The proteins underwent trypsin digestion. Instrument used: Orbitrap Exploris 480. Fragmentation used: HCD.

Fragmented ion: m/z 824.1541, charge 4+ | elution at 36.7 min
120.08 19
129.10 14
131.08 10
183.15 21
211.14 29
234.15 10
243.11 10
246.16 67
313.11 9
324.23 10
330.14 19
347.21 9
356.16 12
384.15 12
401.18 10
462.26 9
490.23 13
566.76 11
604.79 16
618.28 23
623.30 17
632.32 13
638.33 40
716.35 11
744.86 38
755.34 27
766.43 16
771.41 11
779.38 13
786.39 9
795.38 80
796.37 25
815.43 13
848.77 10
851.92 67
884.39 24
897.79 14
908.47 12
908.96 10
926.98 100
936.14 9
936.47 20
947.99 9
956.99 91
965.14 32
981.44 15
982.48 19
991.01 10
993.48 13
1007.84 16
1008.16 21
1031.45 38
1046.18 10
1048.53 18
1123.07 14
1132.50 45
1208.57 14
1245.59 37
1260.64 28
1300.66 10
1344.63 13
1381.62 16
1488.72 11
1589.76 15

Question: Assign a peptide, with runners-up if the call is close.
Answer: ASNGASDFGNKFGQPLITGSVLTFEHQEDAR
ID confidence: 0.99

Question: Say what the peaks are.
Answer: 956.99: y17(2+) | 795.38: y14(2+) | 851.92: y15(2+) | 246.16: y2 | 1132.50: y9 | 638.33: y17(3+) | 744.86: y13(2+) | 1031.45: y8 | 1245.59: y10 | 965.14: y26(3+) | 211.14: internal PL | 755.34: y6 | 796.37: b16(2+) | 884.39: y7 | 618.28: y5 | 183.15: internal PL-CO | 936.47: y25(3+) 13C | 120.08: Imm-F | 330.14: b4 | 623.30: y10(2+) | 1381.62: b14 | 1589.76: y14 | 1123.07: y20(2+) | 897.79: y24(3+) | 490.23: y4 | 384.15: b5-NH3 | 908.47: y16(2+) | 1488.72: y13 | 566.76: y9(2+) | 716.35: y12(2+) | 243.11: internal NGA | 131.08: a2 | 324.23: internal PLI | 401.18: b5 | 848.77: y23(3+) | 936.14: y25(3+) | 947.99: y17-H2O(2+) | 313.11: b4-NH3

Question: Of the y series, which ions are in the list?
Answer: y2, y4, y5, y6, y7, y8, y9, y10, y12, y13, y14, y15, y16, y17, y20, y23, y24, y25 and y26.

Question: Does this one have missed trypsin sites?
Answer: Number missed: 1, directly after K11.